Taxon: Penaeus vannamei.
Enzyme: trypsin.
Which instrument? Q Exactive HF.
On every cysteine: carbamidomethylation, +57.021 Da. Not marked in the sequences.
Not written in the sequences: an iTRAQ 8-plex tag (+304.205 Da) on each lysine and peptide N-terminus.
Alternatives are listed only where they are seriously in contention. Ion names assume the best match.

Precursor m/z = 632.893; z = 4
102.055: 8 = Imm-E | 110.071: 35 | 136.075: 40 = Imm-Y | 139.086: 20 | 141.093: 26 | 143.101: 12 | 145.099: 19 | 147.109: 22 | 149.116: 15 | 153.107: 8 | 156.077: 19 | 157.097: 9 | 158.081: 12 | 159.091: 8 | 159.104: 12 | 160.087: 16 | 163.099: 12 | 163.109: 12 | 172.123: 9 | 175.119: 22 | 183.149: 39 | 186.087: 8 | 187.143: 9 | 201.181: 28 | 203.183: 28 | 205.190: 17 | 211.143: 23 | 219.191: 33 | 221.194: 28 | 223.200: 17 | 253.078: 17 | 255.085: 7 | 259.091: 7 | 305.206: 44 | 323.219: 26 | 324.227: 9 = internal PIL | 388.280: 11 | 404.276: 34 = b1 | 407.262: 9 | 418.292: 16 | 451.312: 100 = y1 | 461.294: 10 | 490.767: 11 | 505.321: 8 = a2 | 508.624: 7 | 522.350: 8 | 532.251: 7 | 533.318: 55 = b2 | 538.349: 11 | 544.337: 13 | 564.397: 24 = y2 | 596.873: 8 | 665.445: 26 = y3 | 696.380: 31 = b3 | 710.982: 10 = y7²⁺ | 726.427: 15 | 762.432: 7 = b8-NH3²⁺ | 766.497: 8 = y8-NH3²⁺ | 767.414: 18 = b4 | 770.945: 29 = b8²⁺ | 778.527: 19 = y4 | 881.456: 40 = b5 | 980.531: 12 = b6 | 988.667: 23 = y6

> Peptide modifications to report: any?
No, there is none to report.

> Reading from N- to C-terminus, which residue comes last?
Residue: lysine (K).

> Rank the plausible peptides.
VEYANVQKPILTIK (high, 99%)